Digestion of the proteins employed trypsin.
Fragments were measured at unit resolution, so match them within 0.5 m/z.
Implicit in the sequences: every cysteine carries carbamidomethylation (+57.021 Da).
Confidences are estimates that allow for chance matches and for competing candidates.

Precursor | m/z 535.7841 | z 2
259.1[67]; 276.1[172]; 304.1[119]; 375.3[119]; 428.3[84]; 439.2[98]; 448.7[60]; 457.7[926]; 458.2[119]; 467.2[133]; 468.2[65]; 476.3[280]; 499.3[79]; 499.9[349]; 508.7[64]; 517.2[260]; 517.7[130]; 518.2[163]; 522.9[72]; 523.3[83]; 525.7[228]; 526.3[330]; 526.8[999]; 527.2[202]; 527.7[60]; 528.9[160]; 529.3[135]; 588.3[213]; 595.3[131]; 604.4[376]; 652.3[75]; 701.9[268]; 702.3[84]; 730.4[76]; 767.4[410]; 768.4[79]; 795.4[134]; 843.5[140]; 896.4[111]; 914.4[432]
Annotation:
parent-H2O++ 526.8
y7++ 457.7
y7 914.4
y6 767.4
y5 604.4
y4 476.3
y2 or a3 276.1
b7 795.4
b4 467.2
b5 595.3
b3 304.1
y3 375.3
b8 896.4
a4 439.2
y6 iso1 768.4
y2-NH3 259.1
Call: GVFYQTVTR 99%
Modifications: none
Theoretical neutral mass: 1069.5556 Da
Explained intensity: 57%
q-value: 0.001
Precursor neutral mass: 1069.554 Da